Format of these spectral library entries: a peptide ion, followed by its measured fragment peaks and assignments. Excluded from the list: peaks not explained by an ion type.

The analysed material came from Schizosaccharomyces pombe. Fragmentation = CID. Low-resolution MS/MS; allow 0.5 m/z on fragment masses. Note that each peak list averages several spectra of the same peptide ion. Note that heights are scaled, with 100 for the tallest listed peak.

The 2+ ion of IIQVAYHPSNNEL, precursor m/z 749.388
355.30 14 b3
454.40 10 b4
525.30 18 b5
562.30 9 b10 2+
636.30 31 y11 2+
671.30 10 b6-NH3
673.40 32 y6
683.90 100 b12 2+ or y12-H2O 2+
688.30 42 b6
689.20 9 b6 13C
740.50 28 precursor-H2O 2+
810.30 58 y7
811.40 11 y7 13C
825.50 32 b7
973.40 54 y8
974.30 10 y8 13C
1044.50 47 y9
1123.60 12 b10
1143.40 22 y10
1237.60 11 b11
Certainty: confident